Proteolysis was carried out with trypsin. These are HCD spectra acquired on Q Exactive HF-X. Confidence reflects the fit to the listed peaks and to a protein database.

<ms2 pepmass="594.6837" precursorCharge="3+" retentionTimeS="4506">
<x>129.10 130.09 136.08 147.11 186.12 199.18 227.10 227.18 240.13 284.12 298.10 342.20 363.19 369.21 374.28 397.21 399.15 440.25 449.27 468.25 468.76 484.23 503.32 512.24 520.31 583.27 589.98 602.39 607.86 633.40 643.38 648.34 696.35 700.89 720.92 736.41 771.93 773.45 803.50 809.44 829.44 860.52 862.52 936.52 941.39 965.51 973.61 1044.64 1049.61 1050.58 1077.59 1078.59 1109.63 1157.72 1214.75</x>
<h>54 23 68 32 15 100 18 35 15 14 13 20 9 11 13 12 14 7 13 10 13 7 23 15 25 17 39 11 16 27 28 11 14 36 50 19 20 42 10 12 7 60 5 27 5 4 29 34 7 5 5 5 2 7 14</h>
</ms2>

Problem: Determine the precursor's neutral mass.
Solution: The neutral mass is 1781.029 Da, from (m/z − 1.00728) × 3.

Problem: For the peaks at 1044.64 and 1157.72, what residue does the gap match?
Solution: That is a gap of 113.08, so it matches leucine or isoleucine (L/I) (residue mass 113.08).

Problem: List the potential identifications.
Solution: ILDPEGLALGAVIASSKK, probability 99%

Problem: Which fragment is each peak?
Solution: {"129.10": "y1-H2O+", "130.09": "y1-NH3+", "147.11": "y1+", "199.18": "a2+", "227.10": "int. PE", "227.18": "b2+", "284.12": "int. PEG", "342.20": "b3+", "397.21": "int. PEGL", "399.15": "int. DPEG", "449.27": "y4+", "468.25": "int. PEGLA", "520.31": "y5+", "633.40": "y6+", "720.92": "y15++", "803.50": "y8+", "809.44": "b8+", "860.52": "y9+", "973.61": "y10+", "1044.64": "y11+", "1050.58": "b11+", "1157.72": "y12+", "1214.75": "y13+"}

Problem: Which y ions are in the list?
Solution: y1, y4, y5, y6, y8, y9, y10, y11, y12, y13 and y15.

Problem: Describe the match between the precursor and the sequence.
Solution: Calc. m/z 594.6839, error -0.3 ppm.

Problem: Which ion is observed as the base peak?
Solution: That peak, m/z 199.18, is a2+: the first 2 residues (IL), charge 1+, minus CO.